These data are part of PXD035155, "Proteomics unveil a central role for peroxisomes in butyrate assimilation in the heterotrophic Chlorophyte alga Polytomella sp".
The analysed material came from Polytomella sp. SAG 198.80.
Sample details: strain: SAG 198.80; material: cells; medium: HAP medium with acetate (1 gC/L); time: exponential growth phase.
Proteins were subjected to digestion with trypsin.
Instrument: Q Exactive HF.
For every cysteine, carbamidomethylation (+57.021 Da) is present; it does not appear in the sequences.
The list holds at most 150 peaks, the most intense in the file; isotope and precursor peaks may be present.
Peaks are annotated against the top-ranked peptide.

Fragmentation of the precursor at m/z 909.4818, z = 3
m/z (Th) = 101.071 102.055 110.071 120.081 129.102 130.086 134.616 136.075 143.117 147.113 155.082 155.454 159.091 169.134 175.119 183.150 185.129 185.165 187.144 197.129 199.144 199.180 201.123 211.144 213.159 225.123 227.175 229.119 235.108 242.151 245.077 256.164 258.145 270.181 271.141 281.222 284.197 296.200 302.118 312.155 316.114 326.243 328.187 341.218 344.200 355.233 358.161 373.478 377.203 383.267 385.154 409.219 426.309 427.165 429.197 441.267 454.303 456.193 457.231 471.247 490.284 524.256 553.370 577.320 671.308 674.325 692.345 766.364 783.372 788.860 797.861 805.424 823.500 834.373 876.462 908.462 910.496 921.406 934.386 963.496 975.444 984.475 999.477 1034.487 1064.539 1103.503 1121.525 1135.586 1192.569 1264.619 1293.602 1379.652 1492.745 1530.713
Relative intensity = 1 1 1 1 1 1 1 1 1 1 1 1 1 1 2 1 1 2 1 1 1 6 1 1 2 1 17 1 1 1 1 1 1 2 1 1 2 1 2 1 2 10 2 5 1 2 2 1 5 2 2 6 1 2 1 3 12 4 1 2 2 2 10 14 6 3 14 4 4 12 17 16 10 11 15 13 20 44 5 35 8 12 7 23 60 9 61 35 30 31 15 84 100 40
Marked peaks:
y1 +R: 175.119
y3 +AY: 409.219
y4 +D: 524.256
y5 +F: 671.308
y6 +Y: 834.373
y7 +S: 921.406
y8 +L: 1034.487
y9 +S: 1121.525
y10 +A: 1192.569
y11 +T: 1293.602
y14++ +PGM(+15.99): 797.861
b2 +VV: 199.144
b3 +A: 270.181
b4 +L: 383.267
b5 +A: 454.303
b6 +V: 553.370
b9 +VNG: 823.500
y9-H2O: 1103.503
y14-CH4SO: 1530.713
y14-H2O++: 788.860
a5: 426.309
int. ALA: 256.164
int. VNG: 271.141
int. VAL: 284.197
int. PGM(+15.99): 302.118
int. VALA: 355.233
imm(F): 120.081
imm(Y): 136.075
Assignment: VVALAVVNGLPVPGM(+15.99)TASLSYFDAYR
Confidence: 0.99
Competing matches: none found
Elemental formula: C125H196N30O36S
Intensity explained: 37%
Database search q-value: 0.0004
Neutral mass: 2725.424 Da